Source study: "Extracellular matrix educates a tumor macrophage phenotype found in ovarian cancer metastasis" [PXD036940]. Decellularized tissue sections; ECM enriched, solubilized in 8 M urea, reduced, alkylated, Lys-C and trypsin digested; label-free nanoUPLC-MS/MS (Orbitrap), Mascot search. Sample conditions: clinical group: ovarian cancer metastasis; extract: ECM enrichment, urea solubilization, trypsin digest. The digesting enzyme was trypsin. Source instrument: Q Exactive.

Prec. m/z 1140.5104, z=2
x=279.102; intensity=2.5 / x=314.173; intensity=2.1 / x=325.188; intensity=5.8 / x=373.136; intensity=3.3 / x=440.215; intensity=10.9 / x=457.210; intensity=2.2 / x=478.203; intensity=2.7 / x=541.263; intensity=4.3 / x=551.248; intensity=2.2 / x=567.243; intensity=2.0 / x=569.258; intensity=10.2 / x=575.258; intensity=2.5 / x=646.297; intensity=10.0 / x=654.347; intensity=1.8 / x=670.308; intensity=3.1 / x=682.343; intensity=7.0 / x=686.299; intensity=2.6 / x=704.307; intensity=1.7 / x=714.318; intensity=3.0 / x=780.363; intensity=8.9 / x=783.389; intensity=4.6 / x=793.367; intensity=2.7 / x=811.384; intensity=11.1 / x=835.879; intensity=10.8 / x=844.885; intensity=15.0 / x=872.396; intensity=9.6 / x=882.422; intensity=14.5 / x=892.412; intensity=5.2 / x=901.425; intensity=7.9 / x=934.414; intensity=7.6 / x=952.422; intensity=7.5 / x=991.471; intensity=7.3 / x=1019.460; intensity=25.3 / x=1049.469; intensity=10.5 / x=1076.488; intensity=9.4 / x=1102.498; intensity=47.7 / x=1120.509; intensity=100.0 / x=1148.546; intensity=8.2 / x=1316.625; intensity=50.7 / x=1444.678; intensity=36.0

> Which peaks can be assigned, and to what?
1120.509 b10, 1316.625 b12, 1102.498 b10-H2O, 1444.678 b13, 1019.460 b9, 844.885 b15^2, 440.215 int(PVQD), 835.879 b15-H2O^2, 569.258 int(PVQDE), 646.297 b6, 872.396 b8, 780.363 b14^2, 901.425 b16^2, 991.471 a9, 682.343 int(PVQDEL), 325.188 int(PVQ), 373.136 int(QDE), 478.203 int(HPDQ), 575.258 int(PHPDQ), 279.102 y2, 314.173 int(LEA), 567.243 int(PDQPE)

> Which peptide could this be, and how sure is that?
APHPDQPEFTPVQDELEAME
Est. probability: 99%

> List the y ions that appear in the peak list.
y2.

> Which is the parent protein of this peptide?
Collagen alpha-1(XIV) chain (COL14A1, Q05707), residues 1771 to 1790.